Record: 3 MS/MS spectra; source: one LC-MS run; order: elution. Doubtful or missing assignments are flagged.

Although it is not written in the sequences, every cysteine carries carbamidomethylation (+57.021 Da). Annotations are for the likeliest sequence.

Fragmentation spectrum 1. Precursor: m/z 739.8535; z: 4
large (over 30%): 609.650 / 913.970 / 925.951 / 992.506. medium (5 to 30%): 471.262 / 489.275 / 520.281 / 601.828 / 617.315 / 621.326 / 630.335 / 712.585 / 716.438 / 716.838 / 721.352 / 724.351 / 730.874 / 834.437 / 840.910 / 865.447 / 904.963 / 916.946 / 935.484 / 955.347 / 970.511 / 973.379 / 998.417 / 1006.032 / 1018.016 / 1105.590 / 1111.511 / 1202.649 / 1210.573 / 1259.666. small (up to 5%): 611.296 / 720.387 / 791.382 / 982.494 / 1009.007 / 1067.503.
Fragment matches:
471.26: y4-H2O
489.28: y4
609.65: y17 3+
716.44: y6
865.45: y16 2+
904.96: y17-H2O 2+
913.97: y17 2+
970.51: y18 2+
1006.03: y19 2+
Putative peptide: GGSTGYDNAVALPAGGRGDEEELVKENVK + an aluminium ion in place of three protons (+23.958 Da) (site open) (low, 40%)
Observed mass: 2955.385 Da

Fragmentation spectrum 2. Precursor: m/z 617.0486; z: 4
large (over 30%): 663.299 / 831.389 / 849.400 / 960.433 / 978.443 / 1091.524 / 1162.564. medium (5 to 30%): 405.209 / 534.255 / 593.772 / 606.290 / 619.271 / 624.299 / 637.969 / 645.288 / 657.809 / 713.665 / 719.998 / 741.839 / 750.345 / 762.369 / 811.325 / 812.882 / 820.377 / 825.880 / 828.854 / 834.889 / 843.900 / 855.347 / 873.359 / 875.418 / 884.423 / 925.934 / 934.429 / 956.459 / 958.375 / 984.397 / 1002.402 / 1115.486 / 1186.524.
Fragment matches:
534.26: y4
645.29: y5-H2O
657.81: y11 2+
663.30: y5
741.84: y13-H2O 2+
762.37: y6
831.39: y7-H2O
834.89: y15-H2O 2+
843.90: y15 2+
849.40: y7
884.42: y16-H2O 2+
984.40: y8-H2O
1002.40: y8
1115.49: y9
1186.52: y10
Putative peptide: VFASSSTVSVADKAIESVEETER with an aluminium ion in place of three protons (+23.958 Da) (unlocalised) (low, 40%)
Observed mass: 2464.165 Da

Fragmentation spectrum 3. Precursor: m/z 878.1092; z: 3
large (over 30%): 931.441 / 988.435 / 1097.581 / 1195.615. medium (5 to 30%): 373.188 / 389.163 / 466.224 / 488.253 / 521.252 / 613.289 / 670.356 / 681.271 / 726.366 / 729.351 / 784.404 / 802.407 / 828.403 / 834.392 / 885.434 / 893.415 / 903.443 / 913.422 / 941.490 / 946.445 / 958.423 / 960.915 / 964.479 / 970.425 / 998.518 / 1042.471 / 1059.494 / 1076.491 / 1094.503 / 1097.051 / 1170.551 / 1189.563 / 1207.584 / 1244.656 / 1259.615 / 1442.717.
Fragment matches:
466.22: y9 2+
521.25: y10-H2O 2+
729.35: b7
828.40: b8
834.39: y8
913.42: y9-H2O
931.44: y9
941.49: b9
998.52: b10
1042.47: y10-NH3
1059.49: y10
1097.58: b11
1170.55: b22-H2O 2+
1244.66: b12
1259.62: y12
1442.72: b14-H2O
Putative peptide: SKPETGEVIGVFESLQPS[Formyl]DTDLGAK (very low, 30%); or SKPETGEVIGVFESLQPSDT[Formyl]DLGAK (very low, 10%)
Observed mass: 2631.306 Da

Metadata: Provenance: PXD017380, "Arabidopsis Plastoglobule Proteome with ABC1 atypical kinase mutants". Species sampled: Arabidopsis thaliana. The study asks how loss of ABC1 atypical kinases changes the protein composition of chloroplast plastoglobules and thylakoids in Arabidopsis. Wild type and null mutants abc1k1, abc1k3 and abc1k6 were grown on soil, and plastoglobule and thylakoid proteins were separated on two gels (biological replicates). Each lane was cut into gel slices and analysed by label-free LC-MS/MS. Recorded for this sample: strain: Col-0; time: 2.5 weeks growth; medium: soil, 16 hour photoperiod. The protein sample was treated with trypsin for digestion. For these measurements the instrument was Q Exactive.